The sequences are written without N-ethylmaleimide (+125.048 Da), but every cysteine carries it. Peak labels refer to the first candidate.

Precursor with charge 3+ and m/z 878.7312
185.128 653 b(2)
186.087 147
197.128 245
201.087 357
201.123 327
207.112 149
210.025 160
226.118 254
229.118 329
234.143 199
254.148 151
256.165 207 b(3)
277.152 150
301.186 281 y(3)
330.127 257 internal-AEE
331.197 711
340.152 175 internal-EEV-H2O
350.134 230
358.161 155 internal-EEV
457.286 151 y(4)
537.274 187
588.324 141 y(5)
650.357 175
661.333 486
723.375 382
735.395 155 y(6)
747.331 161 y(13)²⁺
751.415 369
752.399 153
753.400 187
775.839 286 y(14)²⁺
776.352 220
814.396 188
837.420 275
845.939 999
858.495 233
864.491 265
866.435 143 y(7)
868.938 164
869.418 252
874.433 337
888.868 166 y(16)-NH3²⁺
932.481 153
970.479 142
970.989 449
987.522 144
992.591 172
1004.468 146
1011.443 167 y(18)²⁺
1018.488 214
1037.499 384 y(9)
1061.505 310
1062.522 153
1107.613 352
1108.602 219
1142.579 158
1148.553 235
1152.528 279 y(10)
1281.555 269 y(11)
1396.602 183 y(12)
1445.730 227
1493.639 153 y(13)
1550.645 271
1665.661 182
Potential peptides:
1. ALAEEVEVQDGPN[Deamidated]EDGNMFMRPGK	secure, 98%
Elemental formula: C110H172N30O41S2
Monoisotopic mass: 2633.1738 Da
Backbone bonds with an ion: 14 of 23
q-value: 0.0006
Stretches of unproven order: A1-L2, E4-V6, E7-D10, G16-N17, P22-K24

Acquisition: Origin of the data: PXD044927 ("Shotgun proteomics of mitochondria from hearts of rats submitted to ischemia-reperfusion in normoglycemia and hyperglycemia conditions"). Organism of origin: Rattus norvegicus. Recorded for this sample: material: cardiac mitochondria; treatment: ex vivo ischemia-reperfusion; medium: hyperglycemic Krebs-Henseleit buffer. Enzyme: trypsin. Instrument = Q Exactive HF.